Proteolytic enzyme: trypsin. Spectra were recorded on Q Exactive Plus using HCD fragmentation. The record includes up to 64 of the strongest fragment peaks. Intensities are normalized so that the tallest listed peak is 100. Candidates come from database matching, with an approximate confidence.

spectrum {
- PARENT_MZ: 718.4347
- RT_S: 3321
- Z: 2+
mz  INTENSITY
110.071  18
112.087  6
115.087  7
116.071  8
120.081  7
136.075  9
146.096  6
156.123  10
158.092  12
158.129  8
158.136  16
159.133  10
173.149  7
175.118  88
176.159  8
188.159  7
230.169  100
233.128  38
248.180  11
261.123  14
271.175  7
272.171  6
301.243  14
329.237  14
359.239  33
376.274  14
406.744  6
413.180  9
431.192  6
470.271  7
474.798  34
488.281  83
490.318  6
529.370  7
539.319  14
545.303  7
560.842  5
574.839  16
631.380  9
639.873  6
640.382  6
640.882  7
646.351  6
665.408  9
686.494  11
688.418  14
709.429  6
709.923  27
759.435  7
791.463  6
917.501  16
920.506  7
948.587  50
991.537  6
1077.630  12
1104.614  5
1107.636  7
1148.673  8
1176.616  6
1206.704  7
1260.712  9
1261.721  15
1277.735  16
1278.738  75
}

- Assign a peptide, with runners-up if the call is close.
  (+229.16)-VK(+229.16)FN(+0.98)EALR (99%)

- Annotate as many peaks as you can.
  175.118  y1
359.239  y3
488.281  y4
1107.636  y7
329.237  b1
686.494  b2
948.587  b4
474.798  b4++
1077.630  b5
539.319  b5++
1148.673  b6
574.839  b6++
631.380  b7++
158.092  y1-NH3
271.175  y2-NH3
470.271  y4-H2O
301.243  a1
709.429  precursor-H2O++
709.923  precursor-NH3++
112.087  R-NH3 immonium
120.081  F immonium
230.169  cleaved tag